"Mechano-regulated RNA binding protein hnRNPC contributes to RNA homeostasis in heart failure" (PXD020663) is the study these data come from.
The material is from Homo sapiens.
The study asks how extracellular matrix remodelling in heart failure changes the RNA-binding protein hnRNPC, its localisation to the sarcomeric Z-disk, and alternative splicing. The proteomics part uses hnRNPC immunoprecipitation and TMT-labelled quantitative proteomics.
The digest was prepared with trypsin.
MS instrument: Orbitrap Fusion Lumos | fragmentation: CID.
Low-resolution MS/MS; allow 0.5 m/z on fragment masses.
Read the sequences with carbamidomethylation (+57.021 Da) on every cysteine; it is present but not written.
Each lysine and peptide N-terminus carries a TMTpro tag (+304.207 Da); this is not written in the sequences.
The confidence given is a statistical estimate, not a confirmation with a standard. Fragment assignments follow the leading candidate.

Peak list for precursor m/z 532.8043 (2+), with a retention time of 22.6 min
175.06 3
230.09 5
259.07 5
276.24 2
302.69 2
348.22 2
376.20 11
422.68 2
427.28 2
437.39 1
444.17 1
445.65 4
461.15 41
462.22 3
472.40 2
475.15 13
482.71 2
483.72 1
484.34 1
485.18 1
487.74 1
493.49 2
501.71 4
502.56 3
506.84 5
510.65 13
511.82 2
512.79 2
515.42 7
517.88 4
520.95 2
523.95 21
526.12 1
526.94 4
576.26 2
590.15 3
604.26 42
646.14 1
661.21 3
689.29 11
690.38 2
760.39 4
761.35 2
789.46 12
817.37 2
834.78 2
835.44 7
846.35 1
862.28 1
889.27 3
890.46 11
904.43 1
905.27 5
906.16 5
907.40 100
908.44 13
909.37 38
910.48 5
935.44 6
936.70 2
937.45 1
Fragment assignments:
175.06  y1+
461.15  y4+
590.15  y5+
689.29  y6+
376.20  b1+
475.15  b2+
604.26  b3+
661.21  b4+
789.46  b5+
890.46  b6+
259.07  y2-NH3+
576.26  a3+
523.95  precursor-H2O++
462.22  y4+ 13C
690.38  y6+ 13C
Ranking: {"AVEGQTR": "98%"}
Modified residues: only the fixed ones
Theoretical neutral mass: 1063.5947 Da
Error: -0.6 ppm
Share of listed intensity explained: 40%
Bonds covered: 6 of 6
Protein: Na(+)/H(+) exchange regulatory cofactor NHE-RF2 (NHERF2, Q15599)
Precursor neutral mass: 1063.594 Da
Order not fixed by the main ion series: none